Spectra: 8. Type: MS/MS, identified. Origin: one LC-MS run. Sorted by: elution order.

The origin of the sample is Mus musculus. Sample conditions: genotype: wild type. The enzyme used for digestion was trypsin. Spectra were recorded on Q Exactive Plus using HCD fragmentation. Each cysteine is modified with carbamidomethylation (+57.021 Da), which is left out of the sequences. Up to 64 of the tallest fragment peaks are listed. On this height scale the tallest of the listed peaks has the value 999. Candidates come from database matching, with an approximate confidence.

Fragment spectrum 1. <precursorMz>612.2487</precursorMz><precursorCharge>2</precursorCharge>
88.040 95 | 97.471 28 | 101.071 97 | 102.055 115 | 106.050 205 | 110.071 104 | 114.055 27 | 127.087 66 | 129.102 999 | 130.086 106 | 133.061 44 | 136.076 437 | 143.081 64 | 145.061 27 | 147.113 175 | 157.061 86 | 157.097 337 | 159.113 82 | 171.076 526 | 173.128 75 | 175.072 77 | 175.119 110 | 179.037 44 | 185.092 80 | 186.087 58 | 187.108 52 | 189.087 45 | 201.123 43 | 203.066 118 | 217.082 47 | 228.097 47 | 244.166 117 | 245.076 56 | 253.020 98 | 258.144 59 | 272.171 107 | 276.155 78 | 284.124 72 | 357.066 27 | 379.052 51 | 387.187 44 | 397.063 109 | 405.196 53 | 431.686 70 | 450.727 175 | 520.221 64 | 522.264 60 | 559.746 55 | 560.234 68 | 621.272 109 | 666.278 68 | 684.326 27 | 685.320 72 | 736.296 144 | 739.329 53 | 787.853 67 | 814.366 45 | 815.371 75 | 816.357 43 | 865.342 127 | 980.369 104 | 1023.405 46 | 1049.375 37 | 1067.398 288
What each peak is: 147.11 y1+ +K | 276.16 y2+ +E | 405.20 y3+ +E | 520.22 y4+ +D | 621.27 y5+ +T | 736.30 y6+ +D | 865.34 y7+ +E | 980.37 y8+ +D | 1067.40 y9+ +S | 157.10 b2+ +GV | 130.09 y1-NH3+ | 258.14 y2-H2O+ | 387.19 y3-H2O+ | 129.10 a2+ | 88.04 imm(D) | 102.06 imm(E)
Best match: GVSDEDTDEEK, probability 99%
Molecular formula: C47H74N12O26 | Calculated monoisotopic mass: 1222.4837 Da | Backbone bonds with an ion: 9 of 10 | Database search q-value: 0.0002 | Source protein: Rab GTPase-activating protein 1 (Rabgap1, A2AWA9) | Residues whose order the peaks leave open: G1-V2

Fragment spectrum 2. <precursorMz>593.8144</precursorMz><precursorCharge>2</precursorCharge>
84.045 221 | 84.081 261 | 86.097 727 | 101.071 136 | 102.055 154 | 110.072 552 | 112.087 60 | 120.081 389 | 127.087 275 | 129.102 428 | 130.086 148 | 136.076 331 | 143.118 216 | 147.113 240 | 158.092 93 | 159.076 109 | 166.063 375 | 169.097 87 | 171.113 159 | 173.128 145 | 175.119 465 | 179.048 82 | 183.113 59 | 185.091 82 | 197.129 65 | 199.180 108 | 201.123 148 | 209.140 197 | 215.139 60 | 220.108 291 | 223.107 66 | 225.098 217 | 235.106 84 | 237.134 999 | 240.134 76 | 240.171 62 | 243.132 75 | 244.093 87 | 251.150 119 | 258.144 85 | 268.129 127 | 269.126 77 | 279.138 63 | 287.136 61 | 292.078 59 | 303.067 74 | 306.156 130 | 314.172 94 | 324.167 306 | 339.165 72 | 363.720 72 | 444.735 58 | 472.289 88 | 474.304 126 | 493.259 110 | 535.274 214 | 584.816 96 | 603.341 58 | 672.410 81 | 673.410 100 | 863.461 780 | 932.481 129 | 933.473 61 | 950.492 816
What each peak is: 175.12 y1+ +R | 474.30 y4+ +VSI | 603.34 y5+ +E | 863.46 y7+ +PY | 950.49 y8+ +S | 237.13 b2+ +VH | 324.17 b3+ +S | 158.09 y1-NH3+ | 932.48 y8-H2O+ | 933.47 y8-NH3+ | 535.27 y9-H2O++ | 306.16 b3-H2O+ | 209.14 a2+ | 173.13 internal SI-CO | 183.11 internal SI-H2O | 185.09 internal SP | 201.12 internal SI | 225.10 internal HS | 84.05 imm(E-H2O) | 86.10 imm(L/I) | 102.06 imm(E) | 110.07 imm(H) | 112.09 imm(R-NH3) | 136.08 imm(Y)
Best match: VHSPYEVSIR, probability 99%
Molecular formula: C53H83N15O16 | Calculated monoisotopic mass: 1185.6142 Da | Backbone bonds with an ion: 5 of 9 | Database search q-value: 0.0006 | Source protein: Synaptosomal-associated protein 47 (Snap47, Q8R570) | Residues whose order the peaks leave open: V1-H2, P4-Y5, V7-I9

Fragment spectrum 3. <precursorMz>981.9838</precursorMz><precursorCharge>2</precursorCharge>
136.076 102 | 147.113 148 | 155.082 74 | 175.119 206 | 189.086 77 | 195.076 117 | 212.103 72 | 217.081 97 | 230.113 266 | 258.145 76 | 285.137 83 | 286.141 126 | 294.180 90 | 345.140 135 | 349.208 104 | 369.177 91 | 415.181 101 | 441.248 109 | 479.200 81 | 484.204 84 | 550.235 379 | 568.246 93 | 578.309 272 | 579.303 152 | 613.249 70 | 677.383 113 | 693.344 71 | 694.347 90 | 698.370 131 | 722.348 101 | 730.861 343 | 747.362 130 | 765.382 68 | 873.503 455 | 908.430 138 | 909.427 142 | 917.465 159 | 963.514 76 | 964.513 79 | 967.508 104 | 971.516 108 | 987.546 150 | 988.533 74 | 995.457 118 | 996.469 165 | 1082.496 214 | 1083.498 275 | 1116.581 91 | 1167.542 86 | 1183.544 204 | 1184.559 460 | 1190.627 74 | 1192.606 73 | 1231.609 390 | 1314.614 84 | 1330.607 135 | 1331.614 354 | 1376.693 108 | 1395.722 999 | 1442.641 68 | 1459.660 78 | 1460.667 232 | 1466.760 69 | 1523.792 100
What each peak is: 175.12 y1+ +R | 747.36 y7+ | 917.47 y9+ +GL | 1395.72 y15+ | 698.37 y15++ | 1466.76 y16+ +A | 1523.79 y17+ +G | 568.25 b9+ | 479.20 b8-H2O+ | 550.24 b9-H2O+ | 212.10 internal GGP | 258.15 internal LGS
Best match: GGGGPGGGAPGGPGLGLGSLGEER, probability 90%
Molecular formula: C81H131N27O30 | Calculated monoisotopic mass: 1961.9555 Da | Backbone bonds with an ion: 6 of 23 | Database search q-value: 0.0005 | Source protein: Neuroligin-2 (Nlgn2, Q69ZK9) | Residues whose order the peaks leave open: G1-G7, P10-L15, G16-L17, G18-E23

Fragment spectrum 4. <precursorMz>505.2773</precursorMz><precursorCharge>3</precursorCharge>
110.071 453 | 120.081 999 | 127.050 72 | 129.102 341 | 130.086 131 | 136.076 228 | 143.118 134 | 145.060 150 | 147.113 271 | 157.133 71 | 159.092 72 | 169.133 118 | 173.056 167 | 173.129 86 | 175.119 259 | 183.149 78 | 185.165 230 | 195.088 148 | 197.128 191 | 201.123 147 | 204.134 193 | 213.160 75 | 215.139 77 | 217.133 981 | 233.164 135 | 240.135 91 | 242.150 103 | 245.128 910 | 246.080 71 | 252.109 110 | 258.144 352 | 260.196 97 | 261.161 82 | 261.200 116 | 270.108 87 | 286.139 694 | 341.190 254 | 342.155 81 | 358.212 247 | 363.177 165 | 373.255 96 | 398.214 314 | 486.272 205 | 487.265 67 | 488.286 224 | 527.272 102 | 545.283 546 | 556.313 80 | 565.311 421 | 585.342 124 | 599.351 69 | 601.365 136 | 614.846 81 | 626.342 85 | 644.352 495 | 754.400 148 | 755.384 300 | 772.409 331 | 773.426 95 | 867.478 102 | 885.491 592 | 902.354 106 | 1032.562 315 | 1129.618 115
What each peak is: 147.11 y1+ +K | 204.13 y2+ +G | 341.19 y3+ +H | 398.21 y4+ +G | 545.28 y5+ +F | 644.35 y6+ +V | 772.41 y7+ +Q | 885.49 y8+ +L | 1032.56 y9+ +F | 1129.62 y10+ +P | 565.31 y10++ | 614.85 y11++ +V | 173.06 b2+ +DG | 286.14 b3+ +I | 129.10 y1-H2O+ | 130.09 y1-NH3+ | 755.38 y7-NH3+ | 145.06 a2+ | 258.14 a3+ | 169.13 internal VP-CO | 185.17 internal IV-CO | 195.09 internal GH | 197.13 internal VP | 213.16 internal IV | 217.13 internal PF-CO | 233.16 internal FL-CO | 242.15 internal LQ | 245.13 internal PF | 252.11 internal GHG | 261.16 internal FL | 342.16 internal FGH | 358.21 internal PFL | 486.27 internal PFLQ | 488.29 internal FLQV | 585.34 internal PFLQV | 110.07 imm(H) | 120.08 imm(F)
Best match: DGIVPFLQVFGHGK, probability 99%
Molecular formula: C72H108N18O18 | Calculated monoisotopic mass: 1512.8089 Da | Backbone bonds with an ion: 12 of 13 | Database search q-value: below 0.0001 | Source protein: Solute carrier family 12 member 5 (Slc12a5, Q91V14) | Residues whose order the peaks leave open: D1-G2

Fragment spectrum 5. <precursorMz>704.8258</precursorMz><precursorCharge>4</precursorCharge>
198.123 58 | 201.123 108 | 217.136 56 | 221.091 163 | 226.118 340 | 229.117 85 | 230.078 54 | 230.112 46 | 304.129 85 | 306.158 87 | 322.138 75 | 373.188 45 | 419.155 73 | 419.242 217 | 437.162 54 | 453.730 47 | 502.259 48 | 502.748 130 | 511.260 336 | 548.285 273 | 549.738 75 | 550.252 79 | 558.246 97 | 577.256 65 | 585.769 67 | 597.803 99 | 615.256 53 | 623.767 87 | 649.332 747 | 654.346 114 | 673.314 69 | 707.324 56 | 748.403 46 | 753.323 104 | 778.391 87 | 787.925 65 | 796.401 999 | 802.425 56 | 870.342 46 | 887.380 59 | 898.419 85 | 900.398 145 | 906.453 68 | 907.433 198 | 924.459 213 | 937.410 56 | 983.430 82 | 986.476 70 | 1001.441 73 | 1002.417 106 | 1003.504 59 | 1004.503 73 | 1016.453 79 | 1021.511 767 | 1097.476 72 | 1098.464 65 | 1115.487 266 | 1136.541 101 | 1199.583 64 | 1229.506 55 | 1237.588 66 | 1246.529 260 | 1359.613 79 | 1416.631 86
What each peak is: 306.16 y2+ +MR | 419.24 y3+ +L | 548.29 y4+ +E | 649.33 y5+ +T | 796.40 y6+ +F | 924.46 y7+ +Q | 1021.51 y8+ +P | 511.26 y8++ | 1136.54 y9+ +D | 1237.59 y10+ +T | 229.12 b2+ +LD | 753.32 b6+ | 900.40 b7+ +F | 1001.44 b8+ +T | 1115.49 b9+ +N | 558.25 b9++ | 1246.53 b10+ +M | 623.77 b10++ | 1359.61 b11+ +L | 1416.63 b12+ +G | 778.39 y6-H2O+ | 906.45 y7-H2O+ | 907.43 y7-NH3+ | 453.73 y7-H2O++ | 1003.50 y8-H2O+ | 502.26 y8-H2O++ | 502.75 y8-NH3++ | 983.43 b8-H2O+ | 1097.48 b9-H2O+ | 1098.46 b9-NH3+ | 549.74 b9-NH3++ | 1229.51 b10-NH3+ | 615.26 b10-NH3++ | 201.12 a2+ | 198.12 internal PQ-CO | 221.09 internal GY | 226.12 internal PQ | 304.13 internal GYT-H2O | 322.14 internal GYT | 373.19 internal PQF | 1004.50 y8-H2O+ M+1
Best match: LDWSHNFTNMLGYTDPQFTELMR, probability 99%
Molecular formula: C126H182N32O38S2 | Calculated monoisotopic mass: 2815.2734 Da | Backbone bonds with an ion: 17 of 22 | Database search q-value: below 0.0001 | Residues whose order the peaks leave open: L1-D2, W3-N6, M22-R23

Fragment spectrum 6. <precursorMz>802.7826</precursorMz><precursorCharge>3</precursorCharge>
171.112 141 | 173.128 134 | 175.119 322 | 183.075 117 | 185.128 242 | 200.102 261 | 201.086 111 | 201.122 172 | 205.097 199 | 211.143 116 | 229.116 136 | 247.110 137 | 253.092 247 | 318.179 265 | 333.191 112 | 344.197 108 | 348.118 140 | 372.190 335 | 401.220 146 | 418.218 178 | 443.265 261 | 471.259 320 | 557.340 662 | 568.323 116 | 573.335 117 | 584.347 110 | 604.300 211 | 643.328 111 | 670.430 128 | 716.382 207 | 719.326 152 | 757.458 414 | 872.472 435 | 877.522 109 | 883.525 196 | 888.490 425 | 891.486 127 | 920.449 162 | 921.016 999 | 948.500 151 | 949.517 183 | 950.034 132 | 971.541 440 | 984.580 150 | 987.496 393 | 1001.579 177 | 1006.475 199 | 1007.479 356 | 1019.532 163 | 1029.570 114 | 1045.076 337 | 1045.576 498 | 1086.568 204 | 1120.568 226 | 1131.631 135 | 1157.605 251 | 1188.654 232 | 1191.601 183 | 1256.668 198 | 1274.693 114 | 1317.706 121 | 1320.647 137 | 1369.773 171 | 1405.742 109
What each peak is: 175.12 y1+ +R | 557.34 y5+ | 670.43 y6+ +L | 757.46 y7+ +S | 888.49 y8+ +M | 1001.58 y9+ +L | 921.02 y17++ | 971.54 y18++ +T | 1045.08 y19++ +F | 205.10 b2+ +FG | 318.18 b3+ +L | 1405.74 b13+ | 443.27 y4-NH3+ | 1045.58 y19++ M+1
Best match: FGLFTPGSRIESILMSLPLTAR, probability 90%
Molecular formula: C110H180N28O30S | Calculated monoisotopic mass: 2405.3141 Da | Backbone bonds with an ion: 10 of 21 | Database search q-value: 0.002 | Source protein: Oxygen-dependent coproporphyrinogen-III oxidase, mitochondrial (Cpox, P36552) | Residues whose order the peaks leave open: F1-G2, P6-I13, P18-A21

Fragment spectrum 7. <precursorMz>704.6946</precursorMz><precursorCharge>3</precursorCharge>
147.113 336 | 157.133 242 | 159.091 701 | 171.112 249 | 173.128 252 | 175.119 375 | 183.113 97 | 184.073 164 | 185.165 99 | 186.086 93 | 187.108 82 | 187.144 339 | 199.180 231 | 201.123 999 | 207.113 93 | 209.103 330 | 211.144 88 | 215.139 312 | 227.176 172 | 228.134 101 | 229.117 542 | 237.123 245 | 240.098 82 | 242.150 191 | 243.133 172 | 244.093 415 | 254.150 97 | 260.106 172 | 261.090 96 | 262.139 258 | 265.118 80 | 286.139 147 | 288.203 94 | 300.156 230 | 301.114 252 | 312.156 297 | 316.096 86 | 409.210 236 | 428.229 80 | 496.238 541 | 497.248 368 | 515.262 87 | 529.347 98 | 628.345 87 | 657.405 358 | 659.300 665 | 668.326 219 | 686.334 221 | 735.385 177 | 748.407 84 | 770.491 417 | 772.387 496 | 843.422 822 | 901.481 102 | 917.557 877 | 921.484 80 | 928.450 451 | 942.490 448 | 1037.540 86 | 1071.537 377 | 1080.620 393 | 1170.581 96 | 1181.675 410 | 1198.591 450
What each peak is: 147.11 y1+ +K | 262.14 y2+ +D | 409.21 y3+ +F | 496.24 y4+ +S | 659.30 y5+ +Y | 772.39 y6+ +L | 843.42 y7+ +A | 942.49 y8+ +V | 1071.54 y9+ +E | 428.23 b4+ | 515.26 b5+ +S | 628.35 b6+ +I | 928.45 b9+ +GQD | 1170.58 b11+ +IE | 497.25 b5-H2O+ | 242.15 internal AGL | 300.16 internal EVA | 301.11 internal GQD | 159.09 imm(W)
Best match: WAGLSIGQDIEVALYSFDK, probability 99%
Molecular formula: C98H146N22O30 | Calculated monoisotopic mass: 2111.0575 Da | Backbone bonds with an ion: 13 of 18 | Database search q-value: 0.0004 | Source protein: Vesicle-fusing ATPase (Nsf, P46460) | Residues whose order the peaks leave open: W1-L4, G7-D9
Looks chimeric with: DITYFIQQLLR, charge 2, m/z 705.39; its peaks: 175.12 y1+ | 229.12 b2+ | 288.20 y2+ | 529.35 y4+ | 657.41 y5+ | 770.49 y6+ | 917.56 y7+ | 1080.62 y8+

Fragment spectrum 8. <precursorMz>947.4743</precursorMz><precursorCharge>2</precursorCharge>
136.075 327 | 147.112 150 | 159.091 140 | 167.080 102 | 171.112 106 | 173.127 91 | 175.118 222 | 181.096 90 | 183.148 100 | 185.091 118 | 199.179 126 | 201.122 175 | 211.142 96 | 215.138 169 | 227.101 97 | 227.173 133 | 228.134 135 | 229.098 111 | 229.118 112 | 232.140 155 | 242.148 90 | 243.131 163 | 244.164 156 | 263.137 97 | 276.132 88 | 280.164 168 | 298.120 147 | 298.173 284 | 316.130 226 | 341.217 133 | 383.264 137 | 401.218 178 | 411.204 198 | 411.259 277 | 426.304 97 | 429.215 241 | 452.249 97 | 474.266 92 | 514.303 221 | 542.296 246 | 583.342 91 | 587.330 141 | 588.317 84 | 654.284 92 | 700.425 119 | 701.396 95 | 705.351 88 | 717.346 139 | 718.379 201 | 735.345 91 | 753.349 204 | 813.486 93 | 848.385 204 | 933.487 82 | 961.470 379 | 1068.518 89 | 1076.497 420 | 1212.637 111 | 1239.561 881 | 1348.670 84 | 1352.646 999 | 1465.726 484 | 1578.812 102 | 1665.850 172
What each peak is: 175.12 y1+ +R | 232.14 y2+ +G | 474.27 y4+ +LE | 717.35 y6+ +NE | 848.39 y7+ +M | 961.47 y8+ +I | 1076.50 y9+ +D | 1239.56 y10+ +Y | 1352.65 y11+ +I | 1465.73 y12+ +I | 1578.81 y13+ +L | 1665.85 y14+ +S | 229.10 b2+ +MP | 316.13 b3+ +S | 429.22 b4+ +L | 542.30 b5+ +I | 298.12 b3-H2O+ | 411.20 b4-H2O+ | 401.22 a4+ | 514.30 a5+ | 167.08 internal PS-H2O | 173.13 internal SL-CO | 185.09 internal PS | 199.18 internal LI-CO | 201.12 internal SL | 215.14 internal EL-CO | 227.17 internal LI | 229.12 internal DI | 243.13 internal EL | 280.16 internal PSL-H2O | 298.17 internal PSL | 411.26 internal PSLI | 136.08 imm(Y)
Best match: MPSLIIYDIMNELEGR, probability 99%
Molecular formula: C83H136N20O26S2 | Calculated monoisotopic mass: 1892.9376 Da | Backbone bonds with an ion: 12 of 15 | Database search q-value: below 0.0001 | Source protein: Small ribosomal subunit protein mS39 (Ptcd3, Q14C51) | Residues whose order the peaks leave open: M1-P2, N11-E12, L13-E14